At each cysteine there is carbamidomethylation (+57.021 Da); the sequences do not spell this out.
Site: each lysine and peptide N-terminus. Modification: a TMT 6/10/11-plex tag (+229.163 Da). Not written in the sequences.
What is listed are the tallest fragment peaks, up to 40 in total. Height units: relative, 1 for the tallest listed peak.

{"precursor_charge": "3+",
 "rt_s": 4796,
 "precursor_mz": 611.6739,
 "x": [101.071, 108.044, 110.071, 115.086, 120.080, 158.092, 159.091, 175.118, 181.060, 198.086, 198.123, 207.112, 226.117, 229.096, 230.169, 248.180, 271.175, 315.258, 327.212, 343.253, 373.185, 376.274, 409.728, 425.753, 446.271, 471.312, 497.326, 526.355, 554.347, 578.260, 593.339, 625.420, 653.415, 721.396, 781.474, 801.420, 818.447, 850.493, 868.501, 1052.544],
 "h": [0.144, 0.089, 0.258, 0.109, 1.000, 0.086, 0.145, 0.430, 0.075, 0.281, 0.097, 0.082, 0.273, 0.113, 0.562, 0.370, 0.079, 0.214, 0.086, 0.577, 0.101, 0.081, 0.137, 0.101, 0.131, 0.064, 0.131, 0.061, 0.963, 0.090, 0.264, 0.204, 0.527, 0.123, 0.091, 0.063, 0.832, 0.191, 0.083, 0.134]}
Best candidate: LPGGVQSFPQFSALR (prob. 99%)
Elemental formula: C82[13C]4H134N21[15N]O22; Bonds covered: 11 of 14; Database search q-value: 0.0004; Stretches of unproven order: P2-G3, S12-L14
Fragment annotation:
Imm-Q 101.071
Imm-F 120.080
y1-NH3 158.092
y1 175.118
int. PQ-CO 198.123
int. PQ 226.117
tag ion 230.169
y2-NH3 271.175
a1 315.258
b1 343.253
int. FPQ 373.185
y7++ 409.728
y4 446.271
b3 497.326
a4 526.355
b4 554.347
y5 593.339
a5 625.420
b5 653.415
y6 721.396
b6 781.474
y7-NH3 801.420
y7 818.447
b7-H2O 850.493
b7 868.501
y9 1052.544

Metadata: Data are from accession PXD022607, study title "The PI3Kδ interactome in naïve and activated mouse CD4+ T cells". The sample originates from Mus musculus. Experimental condition: material: CD4+ T cell blasts; extract: streptavidin affinity purification; mixed: p110δ-AviTag vs control pull-down, unstimulated vs TCR-stimulated. Digestion was done with trypsin. Data were collected with HCD fragmentation on Q Exactive Plus.